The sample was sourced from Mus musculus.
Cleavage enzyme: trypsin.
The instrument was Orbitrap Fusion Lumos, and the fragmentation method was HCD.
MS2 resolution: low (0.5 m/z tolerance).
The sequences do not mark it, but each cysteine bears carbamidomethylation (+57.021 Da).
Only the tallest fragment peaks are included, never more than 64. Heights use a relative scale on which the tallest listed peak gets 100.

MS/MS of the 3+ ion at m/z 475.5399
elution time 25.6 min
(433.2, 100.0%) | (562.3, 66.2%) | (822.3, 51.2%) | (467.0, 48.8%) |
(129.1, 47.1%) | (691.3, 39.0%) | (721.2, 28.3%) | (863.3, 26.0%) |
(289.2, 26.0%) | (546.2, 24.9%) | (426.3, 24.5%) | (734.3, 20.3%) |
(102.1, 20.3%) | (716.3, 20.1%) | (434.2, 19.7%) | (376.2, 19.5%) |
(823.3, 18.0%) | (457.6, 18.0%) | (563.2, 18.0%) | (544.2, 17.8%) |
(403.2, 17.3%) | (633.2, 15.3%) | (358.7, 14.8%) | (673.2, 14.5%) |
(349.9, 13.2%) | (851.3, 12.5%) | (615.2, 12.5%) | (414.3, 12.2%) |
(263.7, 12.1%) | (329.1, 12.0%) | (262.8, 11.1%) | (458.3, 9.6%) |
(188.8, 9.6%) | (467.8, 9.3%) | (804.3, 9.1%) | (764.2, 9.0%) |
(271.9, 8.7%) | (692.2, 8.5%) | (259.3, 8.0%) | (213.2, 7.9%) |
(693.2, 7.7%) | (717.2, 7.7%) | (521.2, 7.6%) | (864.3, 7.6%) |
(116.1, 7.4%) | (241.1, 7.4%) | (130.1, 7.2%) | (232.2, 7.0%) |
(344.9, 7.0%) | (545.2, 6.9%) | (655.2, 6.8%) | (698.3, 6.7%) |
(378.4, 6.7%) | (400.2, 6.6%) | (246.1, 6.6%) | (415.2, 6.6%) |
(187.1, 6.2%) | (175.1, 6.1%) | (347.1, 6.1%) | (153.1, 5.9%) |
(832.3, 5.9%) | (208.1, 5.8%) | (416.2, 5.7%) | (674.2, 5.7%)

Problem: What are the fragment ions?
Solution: [(175.1, "y1 +R"), (232.2, "y2 +G"), (289.2, "y3 +G"), (376.2, "y4 +S"), (188.8, "y4²⁺"), (433.2, "y5 +G"), (562.3, "y6 +E"), (691.3, "y7 +E"), (329.1, "b3 +KAE"), (546.2, "b5 +GC"), (633.2, "b6 +S"), (734.3, "b7 +T"), (863.3, "b8 +E"), (544.2, "y6-H2O"), (615.2, "b6-H2O"), (716.3, "b7-H2O"), (358.7, "b7-H2O²⁺"), (434.2, "y5 13C"), (563.2, "y6 13C"), (692.2, "y7 13C"), (864.3, "b8 13C")]

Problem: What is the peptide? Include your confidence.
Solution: KAEGCSTEEGSGGR (prob. 99%)

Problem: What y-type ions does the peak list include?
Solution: y1, y2, y3, y4, y5, y6 and y7.